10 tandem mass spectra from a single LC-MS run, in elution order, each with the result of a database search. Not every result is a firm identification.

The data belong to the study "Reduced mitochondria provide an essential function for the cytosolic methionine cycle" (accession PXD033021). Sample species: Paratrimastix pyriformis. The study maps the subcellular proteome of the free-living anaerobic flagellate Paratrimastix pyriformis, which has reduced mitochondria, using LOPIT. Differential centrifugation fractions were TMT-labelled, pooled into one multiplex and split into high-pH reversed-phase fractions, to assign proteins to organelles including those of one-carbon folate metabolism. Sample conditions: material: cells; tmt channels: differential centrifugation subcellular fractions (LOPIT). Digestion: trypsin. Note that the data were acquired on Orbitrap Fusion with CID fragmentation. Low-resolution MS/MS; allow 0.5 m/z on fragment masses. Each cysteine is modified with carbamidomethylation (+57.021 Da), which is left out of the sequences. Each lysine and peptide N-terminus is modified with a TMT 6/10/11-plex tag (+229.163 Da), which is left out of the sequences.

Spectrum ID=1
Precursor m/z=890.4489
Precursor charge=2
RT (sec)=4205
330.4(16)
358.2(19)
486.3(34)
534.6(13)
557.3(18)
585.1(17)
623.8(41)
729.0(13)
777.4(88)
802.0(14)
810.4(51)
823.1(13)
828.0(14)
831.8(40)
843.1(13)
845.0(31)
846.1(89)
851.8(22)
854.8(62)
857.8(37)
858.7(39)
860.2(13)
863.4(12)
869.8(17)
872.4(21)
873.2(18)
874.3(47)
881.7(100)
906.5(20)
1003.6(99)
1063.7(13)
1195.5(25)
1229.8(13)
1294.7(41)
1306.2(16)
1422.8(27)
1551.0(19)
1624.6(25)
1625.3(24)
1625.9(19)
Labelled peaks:
534.6	y5+
777.4	y7+ +SR
906.5	y8+ +E
1195.5	y10+ +CE
1294.7	y11+ +V
1422.8	y12+ +Q
358.2	b1+ +Q
486.3	b2+ +Q
585.1	b3+ +V
874.3	b5+ +CE
1003.6	b6+ +E
623.8	b8++ +SR
729.0	b10++ +PL
810.4	b11++ +Y
846.1	b12++ +A
1229.8	b8-NH3+
330.4	a1+
557.3	a3+
881.7	precursor-H2O++
Leading candidate: QQVCEESRPLYAA [0.99]
Intensity explained: 62% | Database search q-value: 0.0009 | Precursor neutral mass: 1778.883 Da

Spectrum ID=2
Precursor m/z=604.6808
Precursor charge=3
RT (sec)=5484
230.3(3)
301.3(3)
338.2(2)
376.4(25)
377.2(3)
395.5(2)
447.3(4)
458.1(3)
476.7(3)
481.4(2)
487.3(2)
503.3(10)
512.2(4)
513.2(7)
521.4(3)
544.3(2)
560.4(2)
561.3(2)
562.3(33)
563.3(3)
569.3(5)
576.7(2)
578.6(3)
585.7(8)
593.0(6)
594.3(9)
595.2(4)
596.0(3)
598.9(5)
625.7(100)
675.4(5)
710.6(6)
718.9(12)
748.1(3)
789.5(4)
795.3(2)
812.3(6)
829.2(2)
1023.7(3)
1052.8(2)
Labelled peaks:
376.4	y1+ +K
447.3	y2+ +A
562.3	y3+ +N[+0.9840]
675.4	y4+ +L
789.5	y5+ +N
594.3	y9++
1023.7	b8+
569.3	b9++ +N
625.7	b10++ +L
718.9	b12++ +N[+0.9840]A
503.3	b8-H2O++
560.4	b9-H2O++
585.7	y9-H2O++ or y9-NH3++
598.9	precursor-H2O+++
563.3	y3+ 13C
Leading candidate: NPAIPETANLN[+0.9840]AK [0.95]
Intensity explained: 75% | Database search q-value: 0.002 | Precursor neutral mass: 1811.021 Da

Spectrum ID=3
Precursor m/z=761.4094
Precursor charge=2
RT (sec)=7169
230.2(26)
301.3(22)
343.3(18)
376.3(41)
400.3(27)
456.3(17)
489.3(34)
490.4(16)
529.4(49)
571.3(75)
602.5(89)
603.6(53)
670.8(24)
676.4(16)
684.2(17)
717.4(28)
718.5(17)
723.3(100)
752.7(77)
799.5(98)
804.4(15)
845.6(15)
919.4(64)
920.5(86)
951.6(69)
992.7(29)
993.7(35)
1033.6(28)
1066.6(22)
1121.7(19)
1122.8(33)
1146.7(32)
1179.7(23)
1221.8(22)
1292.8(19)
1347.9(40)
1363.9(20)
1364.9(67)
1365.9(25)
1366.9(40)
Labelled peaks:
723.3	y6+
951.6	y8+ +LD
1066.6	y9+ +D
1179.7	y10+ +I
343.3	b1+ +L
456.3	b2+ +I
571.3	b3+ +D
684.2	b4+ +L
799.5	b5+ +D
1347.9	b10+
752.7	precursor-H2O++
Leading candidate: LIDLDSQAFN[+0.9840]R [0.60]; LIDLDSQ[+0.9840]AFNR [0.35]
The fragments leave the site open.
Precursor neutral mass: 1520.804 Da

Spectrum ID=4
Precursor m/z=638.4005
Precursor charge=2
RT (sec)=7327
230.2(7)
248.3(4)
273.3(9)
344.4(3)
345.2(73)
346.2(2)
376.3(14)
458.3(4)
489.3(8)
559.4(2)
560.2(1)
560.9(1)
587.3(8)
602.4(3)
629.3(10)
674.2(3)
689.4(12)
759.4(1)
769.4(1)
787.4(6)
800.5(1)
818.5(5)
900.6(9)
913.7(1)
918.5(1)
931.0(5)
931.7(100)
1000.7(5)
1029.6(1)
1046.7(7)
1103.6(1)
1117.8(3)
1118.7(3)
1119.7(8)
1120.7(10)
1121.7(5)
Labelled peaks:
376.3	y1+ +K
489.3	y2+ +I
602.4	y3+ +L
689.4	y4+ +S
818.5	y5+ +E
931.7	y6+ +L
345.2	b1+ +N[+0.9840]
458.3	b2+ +L
587.3	b3+ +E
674.2	b4+ +S
787.4	b5+ +L
900.6	b6+ +I
800.5	y5-H2O+
769.4	b5-H2O+
629.3	precursor-H2O++
Leading candidate: N[+0.9840]LESLIK [0.99]
Intensity explained: 76% | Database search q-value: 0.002 | Precursor neutral mass: 1274.786 Da

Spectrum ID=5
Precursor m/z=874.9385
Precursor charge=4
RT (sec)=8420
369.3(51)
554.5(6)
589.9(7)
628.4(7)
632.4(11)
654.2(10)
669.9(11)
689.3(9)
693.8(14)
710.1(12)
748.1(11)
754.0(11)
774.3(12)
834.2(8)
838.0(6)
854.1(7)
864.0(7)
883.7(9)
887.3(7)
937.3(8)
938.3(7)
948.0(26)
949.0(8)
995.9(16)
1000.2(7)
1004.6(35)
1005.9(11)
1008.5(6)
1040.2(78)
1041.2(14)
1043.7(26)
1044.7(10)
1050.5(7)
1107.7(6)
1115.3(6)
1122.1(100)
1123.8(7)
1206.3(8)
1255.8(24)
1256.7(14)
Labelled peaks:
369.3	y3+ +PPR
1255.8	y12+
628.4	y12++
710.1	y13++ +Y
1107.7	b8+
554.5	b8++
589.9	b9++ +A
654.2	b10++ +Q
689.3	b11++ +A
754.0	b12++ +E
834.2	b13++ +C
883.7	b14++ +V
948.0	b15++ +E
1004.6	b16++ +L
1040.2	b17++ +A
1122.1	b18++ +Y
1256.7	y12+ 13C
Leading candidate: VNHDAIDLAQAECVELAYPASW[+3.9949]ADAALPPR [0.35]
Precursor neutral mass: 3495.725 Da

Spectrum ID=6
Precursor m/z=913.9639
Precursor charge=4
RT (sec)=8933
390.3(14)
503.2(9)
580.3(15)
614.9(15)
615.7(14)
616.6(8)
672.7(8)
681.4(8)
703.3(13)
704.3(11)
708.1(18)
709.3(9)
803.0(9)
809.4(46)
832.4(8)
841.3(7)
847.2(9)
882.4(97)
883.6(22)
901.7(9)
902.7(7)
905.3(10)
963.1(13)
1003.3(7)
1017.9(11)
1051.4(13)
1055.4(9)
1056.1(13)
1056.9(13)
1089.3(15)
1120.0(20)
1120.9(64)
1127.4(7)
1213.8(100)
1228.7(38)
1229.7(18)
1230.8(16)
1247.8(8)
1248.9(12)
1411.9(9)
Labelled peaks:
390.3	y3+ +SQR
503.2	y4+ +I
703.3	y6+ +AE
832.4	y7+ +E
1228.7	y11+
614.9	y11++
708.1	y12++ +W
709.3	b5+
1248.9	b10+
847.2	b14++
882.4	b15++ +A
1120.0	b19++
1229.7	y11+ 13C
Leading candidate: IGLPVPHGFTITTEACGEQWPEGLEAEISQR selected as M+1 [0.90]
Intensity explained: 37% | Precursor neutral mass: 3651.826 Da (M+1 peak)

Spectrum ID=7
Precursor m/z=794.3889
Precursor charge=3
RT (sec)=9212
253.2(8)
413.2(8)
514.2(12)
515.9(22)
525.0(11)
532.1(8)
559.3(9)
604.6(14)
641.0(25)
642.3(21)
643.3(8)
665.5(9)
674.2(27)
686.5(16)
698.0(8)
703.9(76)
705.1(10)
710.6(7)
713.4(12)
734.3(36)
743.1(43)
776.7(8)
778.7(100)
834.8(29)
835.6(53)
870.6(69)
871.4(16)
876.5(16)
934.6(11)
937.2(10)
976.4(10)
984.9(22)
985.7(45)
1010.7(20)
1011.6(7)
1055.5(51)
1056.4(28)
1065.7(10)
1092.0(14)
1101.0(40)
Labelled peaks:
253.2	y2+ +AY
413.2	y3+ +C
514.2	y4+ +T
642.3	y5+ +Q
713.4	y6+ +A
1010.7	y9+ +LAL
876.5	b6+
525.0	b8++ +TA
686.5	b10++ +CY
743.1	b11++ +L
778.7	b12++ +A
834.8	b13++ +L
870.6	b14++ +A
934.6	b15++ +Q
984.9	b16++ +T
1101.0	b18++ +CA
643.3	y5+ 13C
1011.6	y9+ 13C
Leading candidate: TQGNFVTACYLALAQTCAY [0.90]
Intensity explained: 48% | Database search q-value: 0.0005 | Precursor neutral mass: 2380.145 Da

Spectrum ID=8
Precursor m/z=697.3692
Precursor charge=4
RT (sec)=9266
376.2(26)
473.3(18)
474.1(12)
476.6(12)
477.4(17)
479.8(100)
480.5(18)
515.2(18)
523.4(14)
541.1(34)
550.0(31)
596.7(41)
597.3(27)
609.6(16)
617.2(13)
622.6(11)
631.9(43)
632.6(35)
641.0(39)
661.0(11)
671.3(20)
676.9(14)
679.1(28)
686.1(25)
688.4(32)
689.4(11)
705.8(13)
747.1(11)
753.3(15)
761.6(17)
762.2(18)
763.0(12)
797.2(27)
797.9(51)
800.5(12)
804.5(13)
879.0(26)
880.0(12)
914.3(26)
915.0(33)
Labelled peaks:
376.2	y1+ +K
473.3	y2+ +P
617.2	y4+ +SG
479.8	y7++ +PPF
632.6	y10++ +AYA
762.2	b11++
797.9	b12++ +A
879.0	b13++ +Y
Leading candidate: MTVYDLEQAELAYAPPFSGPK selected as M+1 [0.90]
Intensity explained: 30% | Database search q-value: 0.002 | Precursor neutral mass: 2785.448 Da (M+1 peak)

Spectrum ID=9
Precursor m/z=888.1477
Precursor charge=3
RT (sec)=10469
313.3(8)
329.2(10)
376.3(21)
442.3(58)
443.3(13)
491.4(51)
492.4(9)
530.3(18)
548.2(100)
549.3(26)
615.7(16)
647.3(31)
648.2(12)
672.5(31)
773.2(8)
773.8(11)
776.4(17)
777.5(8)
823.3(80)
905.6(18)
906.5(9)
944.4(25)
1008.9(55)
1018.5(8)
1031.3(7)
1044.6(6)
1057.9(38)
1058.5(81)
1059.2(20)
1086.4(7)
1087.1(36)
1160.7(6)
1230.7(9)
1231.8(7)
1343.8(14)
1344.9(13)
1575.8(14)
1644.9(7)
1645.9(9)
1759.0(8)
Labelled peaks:
376.3	y1+ +K
491.4	y2+ +D
548.2	y3+ +G
647.3	y4+ +V
776.4	y5+ +E
905.6	y6+ +E
1018.5	y7+ +L
329.2	b1+ +V
442.3	b2+ +I
1031.3	b7+
1230.7	b9+ +QA
615.7	b9++
1343.8	b10+ +L
672.5	b10++
773.8	b12++ +SD
1644.9	b13+ +V
823.3	b13++
944.4	b15++ +LE
1008.9	b16++ +E
1058.5	b17++ +V
1086.4	b18++ +G
530.3	y3-H2O+
443.3	b2+ 13C
492.4	y2+ 13C
549.3	y3+ 13C
648.2	y4+ 13C
777.5	y5+ 13C
906.5	y6+ 13C
1231.8	b9+ 13C
1344.9	b10+ 13C
Leading candidate: VIPYN[+0.9840]DVQALSDVLEEVGDK [0.70]; VIPYNDVQ[+0.9840]ALSDVLEEVGDK [0.20]
The fragments leave the site open.
Precursor neutral mass: 2661.421 Da

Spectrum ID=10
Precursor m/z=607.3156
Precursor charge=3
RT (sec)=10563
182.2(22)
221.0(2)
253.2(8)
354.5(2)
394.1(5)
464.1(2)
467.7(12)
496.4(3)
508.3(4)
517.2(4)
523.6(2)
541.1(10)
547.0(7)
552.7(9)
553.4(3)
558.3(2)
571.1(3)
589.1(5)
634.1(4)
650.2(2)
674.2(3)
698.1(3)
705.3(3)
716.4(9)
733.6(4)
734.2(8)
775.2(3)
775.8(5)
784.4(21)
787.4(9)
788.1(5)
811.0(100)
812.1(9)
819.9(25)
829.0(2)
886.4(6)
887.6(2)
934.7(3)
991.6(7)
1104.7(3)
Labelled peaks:
182.2	y1+ +Y
253.2	y2+ +A
553.4	y5+ +QAT
716.4	y6+ +Y
886.4	y8+ +GI
787.4	b5+
934.7	b6+ +F
467.7	b6++
991.6	b7+ +G
496.4	b7++
1104.7	b8+ +I
552.7	b8++
784.4	b12++
819.9	b13++ +A
811.0	b13-H2O++
Leading candidate: DTIDIFGIYQATAY [0.99]
Intensity explained: 70% | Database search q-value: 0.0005 | Precursor neutral mass: 1818.925 Da